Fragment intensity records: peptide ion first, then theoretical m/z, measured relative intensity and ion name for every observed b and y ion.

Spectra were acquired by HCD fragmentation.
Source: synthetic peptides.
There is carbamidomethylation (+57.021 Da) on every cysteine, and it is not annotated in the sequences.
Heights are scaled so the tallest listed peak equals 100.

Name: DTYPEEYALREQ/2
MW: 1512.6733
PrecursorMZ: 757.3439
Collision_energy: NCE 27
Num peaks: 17
147.08 3 y1
217.08 6 b2
276.12 1 y2
380.15 2 b3
432.22 11 y3
477.20 1 b4
545.30 9 y4
567.77 100 y9++
616.34 13 y5
649.31 27 y10++
735.28 1 b6
779.40 16 y6
908.45 14 y7
1037.49 9 y8
1134.54 51 y9
1238.57 2 b10
1297.61 2 y10

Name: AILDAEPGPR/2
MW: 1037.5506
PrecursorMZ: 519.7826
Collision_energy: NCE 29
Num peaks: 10
185.13 50 b2
298.21 6 b3
413.24 3 b4
426.25 52 y4
427.72 7 y8++
484.28 2 b5
555.29 12 y5
626.33 36 y6
741.35 68 y7
854.44 100 y8

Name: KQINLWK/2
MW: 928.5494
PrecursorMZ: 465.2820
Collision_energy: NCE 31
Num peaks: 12
147.11 87 y1
257.16 20 b2
333.19 89 y2
370.24 20 b3
392.23 13 b6++
446.28 27 y3
484.29 16 b4
560.32 49 y4
597.37 62 b5
673.40 100 y5
783.45 29 b6
801.46 84 y6

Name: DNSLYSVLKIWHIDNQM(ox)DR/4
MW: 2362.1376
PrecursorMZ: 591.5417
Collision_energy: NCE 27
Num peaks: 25
175.12 5 y1
230.08 23 b2
317.11 5 b3
437.18 3 y3
454.20 3 y7++
522.73 4 y8++
561.96 4 y13+++
562.29 9 b14+++
590.97 27 y14+++
615.77 2 y9++
645.32 100 y15+++
672.31 7 y10++
679.28 6 y5
680.29 2 b6
683.02 19 y16+++
712.03 62 y17+++
736.36 12 y11++
750.04 2 y18+++
792.90 9 y12++
794.31 11 y6
842.44 11 y13++
842.94 7 b14++
885.95 19 y14++
907.39 5 y7
967.48 15 y15++

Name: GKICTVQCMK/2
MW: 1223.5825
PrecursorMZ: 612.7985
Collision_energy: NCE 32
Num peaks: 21
147.11 23 y1
186.12 90 b2
278.15 10 y2
299.21 36 b3
333.16 2 y5++
438.18 32 y3
459.24 7 b4
463.70 5 y7++
474.23 3 b8++
520.24 4 y8++
560.29 4 b5
566.24 26 y4
584.29 8 y9++
659.35 5 b6
665.31 17 y5
766.36 41 y6
787.41 6 b7
926.39 100 y7
947.44 5 b8
1039.47 62 y8
1078.48 5 b9

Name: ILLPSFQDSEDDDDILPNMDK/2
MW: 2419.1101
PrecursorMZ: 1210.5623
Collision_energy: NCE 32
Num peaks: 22
147.11 2 y1
227.18 33 b2
262.14 3 y2
340.26 2 b3
393.18 6 y3
507.22 6 y4
604.28 100 y5
717.36 22 y6
830.44 6 y7
945.47 5 y8
1040.94 27 y18++
1060.50 4 y9
1097.48 9 y19++
1175.52 6 y10
1290.55 7 y11
1419.59 5 y12
1506.63 9 y13
1590.68 3 b14
1621.65 12 y14
1749.71 3 y15
1896.78 2 y16
1983.81 2 y17

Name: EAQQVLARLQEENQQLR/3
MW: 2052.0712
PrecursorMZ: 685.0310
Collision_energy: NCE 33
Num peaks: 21
175.12 9 y1
201.09 4 b2
288.20 3 y2
329.15 5 b3
416.26 3 y3
457.20 3 b4
544.32 3 y4
556.27 3 b5
657.35 13 y10++
658.36 12 y5
692.87 40 y11++
740.39 3 b7
749.41 100 y12++
787.41 8 y6
798.94 66 y13++
862.97 59 y14++
916.45 10 y7
927.00 12 y15++
962.52 2 y16++
1044.51 4 y8
1157.59 3 y9

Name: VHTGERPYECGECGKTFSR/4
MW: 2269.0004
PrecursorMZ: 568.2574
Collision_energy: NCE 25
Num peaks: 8
237.13 31 b2
338.18 3 b3
428.21 6 y7++
510.27 6 y4
644.95 14 y16+++
678.63 100 y17+++
708.30 3 b12++
724.32 3 y18+++

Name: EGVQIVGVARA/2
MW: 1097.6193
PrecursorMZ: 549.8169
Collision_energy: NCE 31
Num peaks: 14
187.07 20 b2
246.16 4 y2
286.14 10 b3
286.68 3 y6++
317.19 15 y3
407.25 3 y8++
414.20 17 b4
416.26 8 y4
473.28 86 y5
527.28 9 b5
572.35 100 y6
626.35 2 b6
685.44 48 y7
813.49 28 y8